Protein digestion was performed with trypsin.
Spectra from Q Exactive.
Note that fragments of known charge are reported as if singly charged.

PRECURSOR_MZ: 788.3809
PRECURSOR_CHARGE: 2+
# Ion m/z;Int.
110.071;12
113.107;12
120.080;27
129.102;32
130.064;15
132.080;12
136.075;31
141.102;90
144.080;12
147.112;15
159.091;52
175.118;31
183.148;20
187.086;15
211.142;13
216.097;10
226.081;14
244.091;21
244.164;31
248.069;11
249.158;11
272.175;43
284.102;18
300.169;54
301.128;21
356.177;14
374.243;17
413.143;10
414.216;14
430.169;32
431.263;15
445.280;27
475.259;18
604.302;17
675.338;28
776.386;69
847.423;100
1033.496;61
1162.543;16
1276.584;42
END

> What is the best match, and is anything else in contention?
IWNEWATAEQTAR
Estimated confidence: 0.99

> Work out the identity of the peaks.
159.091 imm(W) | 175.118 y1 | 216.097 int NE-CO | 226.081 int NE-H2O | 244.091 int NE | 272.175 a2 | 300.169 b2 | 301.128 int WN | 414.216 b3 | 430.169 int WNE | 475.259 y4 | 604.302 y5 | 675.338 y6 | 776.386 y7 | 847.423 y8 | 1033.496 y9 | 1162.543 y10 | 1276.584 y11